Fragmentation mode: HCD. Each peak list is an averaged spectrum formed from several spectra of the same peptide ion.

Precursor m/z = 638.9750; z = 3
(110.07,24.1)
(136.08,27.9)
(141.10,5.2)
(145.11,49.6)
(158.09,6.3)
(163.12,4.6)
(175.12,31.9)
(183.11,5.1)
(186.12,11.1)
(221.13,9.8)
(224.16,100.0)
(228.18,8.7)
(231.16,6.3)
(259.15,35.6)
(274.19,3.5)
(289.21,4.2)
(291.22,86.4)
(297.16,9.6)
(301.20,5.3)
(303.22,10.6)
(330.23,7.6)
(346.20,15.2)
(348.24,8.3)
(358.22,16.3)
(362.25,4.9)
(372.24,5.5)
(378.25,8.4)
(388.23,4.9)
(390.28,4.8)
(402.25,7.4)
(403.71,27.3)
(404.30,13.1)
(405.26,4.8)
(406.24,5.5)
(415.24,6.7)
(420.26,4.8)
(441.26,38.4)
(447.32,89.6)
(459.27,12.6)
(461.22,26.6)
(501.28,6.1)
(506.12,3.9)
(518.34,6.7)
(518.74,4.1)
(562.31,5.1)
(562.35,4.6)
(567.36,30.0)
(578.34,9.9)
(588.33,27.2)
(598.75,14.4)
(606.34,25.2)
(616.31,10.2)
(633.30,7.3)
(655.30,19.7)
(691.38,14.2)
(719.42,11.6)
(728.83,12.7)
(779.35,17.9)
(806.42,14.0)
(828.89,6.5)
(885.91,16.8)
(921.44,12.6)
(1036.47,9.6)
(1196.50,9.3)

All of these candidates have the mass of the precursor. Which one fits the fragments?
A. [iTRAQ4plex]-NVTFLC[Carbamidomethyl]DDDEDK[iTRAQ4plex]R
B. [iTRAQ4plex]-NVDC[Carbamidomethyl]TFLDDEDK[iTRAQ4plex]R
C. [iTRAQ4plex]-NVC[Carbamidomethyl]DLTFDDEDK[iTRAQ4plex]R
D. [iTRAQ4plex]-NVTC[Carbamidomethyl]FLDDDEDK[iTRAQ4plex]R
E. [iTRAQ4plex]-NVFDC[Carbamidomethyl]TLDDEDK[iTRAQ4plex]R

Result: A, [iTRAQ4plex]-NVTFLC[Carbamidomethyl]DDDEDK[iTRAQ4plex]R.

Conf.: confident, 99%
Peaks accounted for: 224.16 -> y2^2, 447.32 -> y2, 145.11 -> whole tag, 441.26 -> b3-H2O, 259.15 -> b1, 175.12 -> y1, 403.71 -> y5^2, 588.33 -> b4-H2O, 461.22 -> y6^2, 606.34 -> b4, 655.30 -> y9^2, 779.35 -> y11^2, 358.22 -> b2, 346.20 -> y4^2, 598.75 -> y8^2, 691.38 -> y4, 806.42 -> y5, 728.83 -> y10^2, 459.27 -> b3, 921.44 -> y6, 719.42 -> b5, 578.34 -> a4, 1036.47 -> y7, 1196.50 -> y8, 330.23 -> a2, 633.30 -> p-NH3^3, 828.89 -> y12^2, 231.16 -> a1, 158.09 -> y1-NH3, 388.23 -> internal DK[iTRAQ4plex], 562.35 -> y3, 518.74 -> y7^2, 506.12 -> internal C[Carbamidomethyl]DDD